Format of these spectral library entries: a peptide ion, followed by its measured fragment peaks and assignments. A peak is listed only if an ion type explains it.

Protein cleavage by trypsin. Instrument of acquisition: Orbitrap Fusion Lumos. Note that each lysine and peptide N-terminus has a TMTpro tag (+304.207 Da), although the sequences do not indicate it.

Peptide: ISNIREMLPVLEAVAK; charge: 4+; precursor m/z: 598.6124
pico 143.118 intens. 4 <int. AV-CO>; pico 171.113 intens. 4 <int. AV>; pico 201.086 intens. 1 <int. EA>; pico 243.134 intens. 6 <int. LE>; pico 305.214 intens. 4 <tag ion>; pico 310.212 intens. 1 <int. LPV>; pico 314.171 intens. 2 <int. LEA>; pico 418.298 intens. 5 <b1>
pico 439.252 intens. 2 <int. PVLE>; pico 451.319 intens. 41 <y1>; pico 509.303 intens. 5 <b6^2>; pico 522.356 intens. 78 <y2>; pico 574.822 intens. 14 <b7^2>; pico 621.423 intens. 16 <y3>; pico 631.365 intens. 68 <b8^2>; pico 679.891 intens. 25 <b9^2>
pico 692.461 intens. 6 <y4>; pico 715.428 intens. 18 <b4-NH3>; pico 729.425 intens. 100 <b10^2>; pico 785.966 intens. 38 <b11^2>; pico 850.488 intens. 30 <b12^2>; pico 850.989 intens. 35 <b12^2 isotope>; pico 886.008 intens. 13 <b13^2>; pico 1131.621 intens. 1 <b7-NH3>
pico 1261.714 intens. 2 <b8>
Confidence in the match: 99%

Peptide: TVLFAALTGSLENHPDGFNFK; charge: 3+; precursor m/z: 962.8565
pico 110.071 intens. 26 <imm H>; pico 305.214 intens. 12 <tag ion>; pico 406.260 intens. 45 <b1>; pico 451.320 intens. 46 <y1>; pico 487.317 intens. 7 <b2-H2O>; pico 505.330 intens. 35 <b2>; pico 564.804 intens. 17 <y7^2>; pico 565.303 intens. 18 <y7^2 isotope>
pico 590.420 intens. 11 <a3>; pico 598.389 intens. 22 <y2>; pico 618.413 intens. 60 <b3>; pico 624.824 intens. 12 <y8-NH3^2>; pico 633.331 intens. 8 <y8^2>; pico 633.831 intens. 12 <y8^2 isotope>; pico 690.359 intens. 9 <y9^2>; pico 712.430 intens. 24 <y3>
pico 765.485 intens. 36 <b4>; pico 836.519 intens. 37 <b5>; pico 879.987 intens. 15 <b14^2>; pico 907.556 intens. 61 <b6>; pico 916.519 intens. 33 <y5>; pico 1020.642 intens. 24 <b7>; pico 1111.574 intens. 7 <y7-NH3>; pico 1112.572 intens. 9 <y7-NH3 isotope>
pico 1121.698 intens. 13 <b8>; pico 1128.596 intens. 87 <y7>; pico 1129.602 intens. 100 <y7 isotope>; pico 1265.754 intens. 7 <b10>; pico 1507.861 intens. 10 <b12>
Confidence in the match: 99%

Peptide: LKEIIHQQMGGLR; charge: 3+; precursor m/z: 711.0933
pico 271.176 intens. 3 <y2-NH3>; pico 305.214 intens. 18 <tag ion>; pico 345.225 intens. 5 <y3>; pico 385.220 intens. 4 <y4-NH3>; pico 390.302 intens. 11 <a1>; pico 402.244 intens. 12 <y4>; pico 418.298 intens. 33 <b1>; pico 425.804 intens. 11 <b2^2>
pico 463.734 intens. 19 <y8^2>; pico 490.325 intens. 58 <b3^2>; pico 533.286 intens. 17 <y5>; pico 546.867 intens. 67 <b4^2>; pico 603.409 intens. 57 <b5^2>; pico 661.344 intens. 33 <y6>; pico 671.939 intens. 28 <b6^2>; pico 705.089 intens. 14 <prec-H2O^3>
pico 705.419 intens. 28 <prec-NH3^3>; pico 735.966 intens. 14 <b7^2>; pico 789.401 intens. 66 <y7>; pico 857.488 intens. 32 <y12^2>; pico 926.460 intens. 100 <y8>; pico 1039.544 intens. 55 <y9>; pico 1092.727 intens. 10 <b4>; pico 1152.627 intens. 33 <y10>
pico 1205.810 intens. 11 <b5>; pico 1281.668 intens. 27 <y11>
Confidence in the match: 99%